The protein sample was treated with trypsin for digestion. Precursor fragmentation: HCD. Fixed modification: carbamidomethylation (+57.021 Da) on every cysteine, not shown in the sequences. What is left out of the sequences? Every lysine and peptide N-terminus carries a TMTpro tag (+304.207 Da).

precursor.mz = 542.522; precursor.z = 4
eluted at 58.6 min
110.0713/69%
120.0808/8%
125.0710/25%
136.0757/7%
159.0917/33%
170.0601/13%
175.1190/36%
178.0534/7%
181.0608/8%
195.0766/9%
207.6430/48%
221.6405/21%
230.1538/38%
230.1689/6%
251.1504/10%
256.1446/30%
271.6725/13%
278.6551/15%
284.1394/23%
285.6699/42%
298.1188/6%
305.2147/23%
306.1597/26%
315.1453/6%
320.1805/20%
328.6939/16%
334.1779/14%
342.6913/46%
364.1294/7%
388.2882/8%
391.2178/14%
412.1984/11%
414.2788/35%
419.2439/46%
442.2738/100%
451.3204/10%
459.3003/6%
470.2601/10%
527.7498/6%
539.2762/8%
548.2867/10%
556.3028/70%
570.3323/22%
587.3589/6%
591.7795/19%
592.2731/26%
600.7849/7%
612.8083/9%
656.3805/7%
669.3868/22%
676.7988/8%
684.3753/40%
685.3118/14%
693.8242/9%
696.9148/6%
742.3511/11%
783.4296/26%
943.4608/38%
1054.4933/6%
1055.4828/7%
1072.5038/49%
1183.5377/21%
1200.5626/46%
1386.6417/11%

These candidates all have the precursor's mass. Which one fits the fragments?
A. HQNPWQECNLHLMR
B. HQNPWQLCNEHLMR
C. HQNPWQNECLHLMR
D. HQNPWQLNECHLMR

HQNPWQECNLHLMR (A). Tally of matched b and y ions: 23 for A, 19 for B, 20 for C and 19 for D.

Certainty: confident
Explained peaks: 110.0713 -> imm(H), 159.0917 -> imm(W), 175.1190 -> y1, 221.6405 -> b1 2+, 251.1504 -> internal LH, 256.1446 -> internal PW-CO, 278.6551 -> y4 2+, 284.1394 -> internal PW, 285.6699 -> b2 2+, 305.2147 -> whole tag, 306.1597 -> y2, 315.1453 -> internal WQ, 334.1779 -> b3-NH3 2+, 342.6913 -> b3 2+, 391.2178 -> b4 2+, 412.1984 -> internal PWQ, 414.2788 -> a1, 419.2439 -> y3, 442.2738 -> b1, 527.7498 -> y8-H2O 2+, 539.2762 -> y4-NH3, 548.2867 -> b6 2+, 556.3028 -> y4, 570.3323 -> b2, 591.7795 -> y9-H2O 2+, 592.2731 -> y9-NH3 2+, 600.7849 -> y9 2+, 612.8083 -> b7 2+, 656.3805 -> a3, 669.3868 -> y5, 684.3753 -> b3, 685.3118 -> y10-NH3 2+, 693.8242 -> y10 2+, 742.3511 -> y11 2+, 783.4296 -> y6, 943.4608 -> y7, 1054.4933 -> y8-H2O, 1055.4828 -> y8-NH3, 1072.5038 -> y8, 1183.5377 -> y9-NH3, 1200.5626 -> y9, 1386.6417 -> y10